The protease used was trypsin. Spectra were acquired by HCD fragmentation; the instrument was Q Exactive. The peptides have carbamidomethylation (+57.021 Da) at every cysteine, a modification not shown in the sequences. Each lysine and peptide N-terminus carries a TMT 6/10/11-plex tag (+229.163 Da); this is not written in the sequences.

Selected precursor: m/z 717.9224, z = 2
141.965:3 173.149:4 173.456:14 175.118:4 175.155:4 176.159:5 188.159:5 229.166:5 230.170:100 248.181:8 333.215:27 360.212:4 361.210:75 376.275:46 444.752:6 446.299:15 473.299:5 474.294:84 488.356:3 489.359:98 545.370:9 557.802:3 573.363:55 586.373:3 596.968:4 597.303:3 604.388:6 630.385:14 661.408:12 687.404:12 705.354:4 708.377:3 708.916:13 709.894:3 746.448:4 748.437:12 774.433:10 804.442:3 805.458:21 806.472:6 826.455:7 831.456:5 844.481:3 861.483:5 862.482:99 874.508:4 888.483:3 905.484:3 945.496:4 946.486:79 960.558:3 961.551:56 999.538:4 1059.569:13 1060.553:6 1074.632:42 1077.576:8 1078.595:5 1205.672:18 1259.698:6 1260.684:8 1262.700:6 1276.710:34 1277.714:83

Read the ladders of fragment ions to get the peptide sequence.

Precursor m/z 717.9224 at 2+ works out to 1433.830 Da neutral mass.

y series, C-terminal residue first, counted from water plus a proton (19.018):
y1 376.275: +357.257 = K(+229.16)
y2 489.359: +113.084 = L/I
y3 604.388: +115.029 = D
y4 661.408: +57.020 = G
y5 748.437: +87.029 = S
y6 805.458: +57.021 = G
y7 862.482: +57.024 = G
y8 961.551: +99.069 = V
y9 1074.632: +113.081 = L/I
From the last y ion to the intact peptide (MH+): 360.21 = M with the terminal +229.16

From the N-terminus, the b series, with one proton (1.007) as its origin:
b1 361.210: +360.203 = M with the terminal +229.16
b2 474.294: +113.084 = L/I
b3 573.363: +99.069 = V
b4 630.385: +57.022 = G
b5 687.404: +57.019 = G
b6 774.433: +87.029 = S
b7 831.456: +57.023 = G
b8 946.486: +115.030 = D
b9 1059.569: +113.083 = L/I
Final b -> MH+ less water: 357.26 = K(+229.16)

Matched peptide: MLVGGSGDIK. Calculated mass: 1433.832 Da. The mass differences alone cannot distinguish L from I.

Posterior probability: 0.99
Peak identities: [(230.170, "tag ion"), (333.215, "a1"), (361.210, "b1"), (376.275, "y1"), (446.299, "a2"), (474.294, "b2"), (489.359, "y2"), (545.370, "a3"), (573.363, "b3"), (586.373, "y3-H2O"), (604.388, "y3"), (630.385, "b4"), (661.408, "y4"), (687.404, "b5"), (708.916, "p-H2O^2+"), (748.437, "y5"), (774.433, "b6"), (805.458, "y6"), (831.456, "b7"), (862.482, "y7"), (946.486, "b8"), (961.551, "y8"), (1059.569, "b9"), (1074.632, "y9")]